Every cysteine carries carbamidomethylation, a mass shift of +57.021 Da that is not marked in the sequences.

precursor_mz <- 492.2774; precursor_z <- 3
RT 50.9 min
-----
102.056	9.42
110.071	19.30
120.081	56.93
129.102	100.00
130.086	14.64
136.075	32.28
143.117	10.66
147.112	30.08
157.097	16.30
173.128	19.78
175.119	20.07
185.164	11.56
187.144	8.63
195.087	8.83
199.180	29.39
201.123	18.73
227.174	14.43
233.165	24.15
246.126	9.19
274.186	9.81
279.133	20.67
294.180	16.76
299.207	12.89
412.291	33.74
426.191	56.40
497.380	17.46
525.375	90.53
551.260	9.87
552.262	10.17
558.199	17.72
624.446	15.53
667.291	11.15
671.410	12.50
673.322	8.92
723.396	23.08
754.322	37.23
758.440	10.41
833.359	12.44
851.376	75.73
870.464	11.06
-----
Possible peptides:
  KAVILVPSDEEFK (prob. 0.99)
Chemical formula: C68H111N15O21
From protein: Uncharacterized protein (A0A7M7LJU2)
Taxon: Nasonia vitripennis
Precursor neutral mass: 1473.810 Da
Annotated peaks:
y(1)-18: 129.102
b(5): 525.375
y(7): 851.376
imm. F: 120.081
y(7)^2: 426.191
y(6): 754.322
b(4): 412.291
y(1): 147.112
internal-IL-28: 199.180
internal-PSDEE: 558.199
a(5): 497.380
y(2): 294.180
b(6): 624.446
y(1)-17: 130.086
internal-IL: 227.174
b(3): 299.207
y(7)-18: 833.359
y(5): 667.291
y(4): 552.262
imm. E: 102.056

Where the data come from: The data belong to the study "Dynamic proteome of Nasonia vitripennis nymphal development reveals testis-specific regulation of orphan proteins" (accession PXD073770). Biological source: Nasonia vitripennis. The proteins had been digested by trypsin. Instrument = Q Exactive HF.